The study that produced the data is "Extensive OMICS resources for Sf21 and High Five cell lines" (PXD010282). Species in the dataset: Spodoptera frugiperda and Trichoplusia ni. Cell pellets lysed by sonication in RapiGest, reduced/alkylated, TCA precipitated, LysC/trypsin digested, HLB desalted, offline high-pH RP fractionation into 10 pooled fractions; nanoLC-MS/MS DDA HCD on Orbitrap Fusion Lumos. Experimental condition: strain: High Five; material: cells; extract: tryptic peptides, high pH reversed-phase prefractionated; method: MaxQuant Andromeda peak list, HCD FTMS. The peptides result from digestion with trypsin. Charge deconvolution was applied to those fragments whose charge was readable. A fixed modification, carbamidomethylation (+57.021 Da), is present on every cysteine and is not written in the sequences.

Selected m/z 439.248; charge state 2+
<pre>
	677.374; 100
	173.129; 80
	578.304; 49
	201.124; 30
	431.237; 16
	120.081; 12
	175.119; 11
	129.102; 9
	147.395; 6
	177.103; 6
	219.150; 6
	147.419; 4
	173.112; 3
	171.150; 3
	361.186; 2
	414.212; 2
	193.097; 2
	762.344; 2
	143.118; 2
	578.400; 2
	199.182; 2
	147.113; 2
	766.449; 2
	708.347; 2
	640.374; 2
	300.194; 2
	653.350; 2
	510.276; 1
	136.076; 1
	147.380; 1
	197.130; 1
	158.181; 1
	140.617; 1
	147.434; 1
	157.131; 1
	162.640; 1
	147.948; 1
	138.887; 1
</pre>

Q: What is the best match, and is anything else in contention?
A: TVVFNAAR (0.90)

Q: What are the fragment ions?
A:
  120.081 immonium F
  173.129 a2
  175.119 y1
  201.124 b2
  300.194 b3
  361.186 int(VFN)
  414.212 y4-NH3
  431.237 y4
  578.304 y5
  677.374 y6